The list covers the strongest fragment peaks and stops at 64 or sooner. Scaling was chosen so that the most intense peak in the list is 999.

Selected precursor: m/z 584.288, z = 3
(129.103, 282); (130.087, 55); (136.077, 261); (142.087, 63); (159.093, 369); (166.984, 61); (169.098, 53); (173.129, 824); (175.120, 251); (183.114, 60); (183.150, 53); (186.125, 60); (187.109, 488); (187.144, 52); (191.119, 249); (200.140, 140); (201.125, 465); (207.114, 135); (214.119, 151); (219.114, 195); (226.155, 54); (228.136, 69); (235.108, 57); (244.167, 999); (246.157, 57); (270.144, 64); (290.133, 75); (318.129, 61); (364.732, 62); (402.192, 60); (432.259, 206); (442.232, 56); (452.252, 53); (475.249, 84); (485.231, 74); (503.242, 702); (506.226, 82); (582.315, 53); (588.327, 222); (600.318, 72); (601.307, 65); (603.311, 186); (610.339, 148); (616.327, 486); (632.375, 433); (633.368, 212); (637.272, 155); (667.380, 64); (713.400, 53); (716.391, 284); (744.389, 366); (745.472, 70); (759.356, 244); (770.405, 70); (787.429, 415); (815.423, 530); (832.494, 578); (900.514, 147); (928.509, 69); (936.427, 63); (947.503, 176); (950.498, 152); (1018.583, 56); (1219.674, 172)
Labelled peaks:
y(2) 244.17
y(4) 506.23
y(5) 637.27
b(3) 402.19
b(4) 503.24
b(5) 616.33
b(6) 744.39
b(7) 815.42
b(8) 928.51
y(1)-H2O 129.10
y(1)-NH3 130.09
y(2)-H2O 226.16
y(4)-CH4SO 442.23
y(6)-CH4SO 759.36
b(4)-H2O 485.23
a(4) 475.25
a(5) 588.33
a(6) 716.39
a(7) 787.43
a(8) 900.51
imm W 159.09
Best hit: RMNTLQAIWMM[Oxidation]DPK
Probability: 80%
Not ruled out: RMNTLQAIWM[Oxidation]MDPK, probability 20%

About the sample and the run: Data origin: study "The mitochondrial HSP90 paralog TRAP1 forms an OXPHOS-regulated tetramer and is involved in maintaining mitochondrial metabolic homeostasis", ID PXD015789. Sampled organism(s): Homo sapiens. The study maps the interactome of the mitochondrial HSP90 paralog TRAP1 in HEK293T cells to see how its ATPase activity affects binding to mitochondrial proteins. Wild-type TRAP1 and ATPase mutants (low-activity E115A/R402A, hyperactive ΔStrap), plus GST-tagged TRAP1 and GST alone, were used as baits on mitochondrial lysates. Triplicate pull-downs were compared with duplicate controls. The sample: strain: HEK293T; material: mitochondrial lysate pull-down; treatment: bait: TRAP1 wild type. Digested with trypsin. Data were collected with HCD fragmentation on Q Exactive.